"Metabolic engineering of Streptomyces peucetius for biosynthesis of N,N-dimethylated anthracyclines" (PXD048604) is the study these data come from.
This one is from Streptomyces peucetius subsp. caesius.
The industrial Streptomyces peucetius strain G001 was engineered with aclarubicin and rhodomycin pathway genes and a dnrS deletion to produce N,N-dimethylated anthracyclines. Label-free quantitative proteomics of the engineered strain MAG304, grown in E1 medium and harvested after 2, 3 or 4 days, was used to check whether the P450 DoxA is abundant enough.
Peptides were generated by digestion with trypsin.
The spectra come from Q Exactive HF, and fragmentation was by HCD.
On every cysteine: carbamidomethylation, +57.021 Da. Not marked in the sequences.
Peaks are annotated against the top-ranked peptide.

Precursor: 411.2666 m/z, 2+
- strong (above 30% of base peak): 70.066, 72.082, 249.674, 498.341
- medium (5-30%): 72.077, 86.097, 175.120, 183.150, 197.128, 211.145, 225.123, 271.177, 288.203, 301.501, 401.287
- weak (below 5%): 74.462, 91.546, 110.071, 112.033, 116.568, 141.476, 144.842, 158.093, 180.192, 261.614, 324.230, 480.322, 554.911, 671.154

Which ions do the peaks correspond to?
| m/z | ion |
|---|---|
| 70.066 | Imm-P |
| 72.082 | Imm-V |
| 86.097 | Imm-L/I |
| 158.093 | y_1-NH3 |
| 175.120 | y_1 |
| 183.150 | PI-CO internal |
| 197.128 | a_2 |
| 211.145 | PI internal |
| 225.123 | b_2 |
| 249.674 | y_4++ |
| 271.177 | y_2-NH3 |
| 288.203 | y_2 |
| 324.230 | PIL internal |
| 401.287 | y_3 |
| 498.341 | y_4 |

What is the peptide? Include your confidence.
[Gln->pyro-Glu]-QIVPILR (0.98)